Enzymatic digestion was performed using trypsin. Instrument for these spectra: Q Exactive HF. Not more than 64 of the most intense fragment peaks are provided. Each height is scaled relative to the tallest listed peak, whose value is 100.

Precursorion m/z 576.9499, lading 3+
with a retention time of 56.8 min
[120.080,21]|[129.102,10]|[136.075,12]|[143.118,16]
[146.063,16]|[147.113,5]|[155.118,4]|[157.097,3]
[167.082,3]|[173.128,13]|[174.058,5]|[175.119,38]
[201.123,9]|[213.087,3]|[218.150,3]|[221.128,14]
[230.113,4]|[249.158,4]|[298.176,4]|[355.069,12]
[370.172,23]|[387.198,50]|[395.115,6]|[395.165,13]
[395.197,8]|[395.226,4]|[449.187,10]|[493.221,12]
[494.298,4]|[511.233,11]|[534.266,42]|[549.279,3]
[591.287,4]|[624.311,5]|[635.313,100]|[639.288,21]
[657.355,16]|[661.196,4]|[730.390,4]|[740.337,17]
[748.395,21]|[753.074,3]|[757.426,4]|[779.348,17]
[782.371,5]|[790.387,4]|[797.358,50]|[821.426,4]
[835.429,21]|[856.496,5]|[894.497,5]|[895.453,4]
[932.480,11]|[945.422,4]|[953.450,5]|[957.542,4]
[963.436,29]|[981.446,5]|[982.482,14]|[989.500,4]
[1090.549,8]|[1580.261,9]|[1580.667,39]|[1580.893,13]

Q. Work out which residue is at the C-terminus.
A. Arginine, written R.

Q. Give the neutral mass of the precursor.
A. It comes to 1727.828 Da, via (m/z − 1.00728) × 3.

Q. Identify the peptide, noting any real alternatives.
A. (ac)-MISHQTGPSITFPDR (99%)

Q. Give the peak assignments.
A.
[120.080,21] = imm. F|[129.102,10] = ?|[136.075,12] = ?|[143.118,16] = ?
[146.063,16] = a1|[147.113,5] = ?|[155.118,4] = ?|[157.097,3] = ?
[167.082,3] = ?|[173.128,13] = internal IS-CO|[174.058,5] = b1|[175.119,38] = y1
[201.123,9] = internal IS|[213.087,3] = internal PD|[218.150,3] = ?|[221.128,14] = ?
[230.113,4] = internal QT|[249.158,4] = ?|[298.176,4] = internal PSI|[355.069,12] = ?
[370.172,23] = y3-NH3|[387.198,50] = y3|[395.115,6] = ?|[395.165,13] = ?
[395.197,8] = ?|[395.226,4] = ?|[449.187,10] = ?|[493.221,12] = b4-H2O
[494.298,4] = ?|[511.233,11] = b4|[534.266,42] = y4|[549.279,3] = ?
[591.287,4] = ?|[624.311,5] = ?|[635.313,100] = y5|[639.288,21] = b5
[657.355,16] = ?|[661.196,4] = ?|[730.390,4] = y6-H2O|[740.337,17] = b6
[748.395,21] = y6|[753.074,3] = ?|[757.426,4] = ?|[779.348,17] = b7-H2O
[782.371,5] = ?|[790.387,4] = ?|[797.358,50] = b7|[821.426,4] = ?
[835.429,21] = y7|[856.496,5] = ?|[894.497,5] = ?|[895.453,4] = ?
[932.480,11] = y8|[945.422,4] = ?|[953.450,5] = a9|[957.542,4] = ?
[963.436,29] = b9-H2O|[981.446,5] = b9|[982.482,14] = ?|[989.500,4] = y9
[1090.549,8] = y10|[1580.261,9] = ?|[1580.667,39] = ?|[1580.893,13] = ?

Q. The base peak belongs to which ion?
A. m/z: 635.313 | Ion: y5 | Description: the last 5 residues (TFPDR), charge 1+

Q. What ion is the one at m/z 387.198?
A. The signal at m/z 387.198 is annotated y3: the last 3 residues (PDR), charge 1+.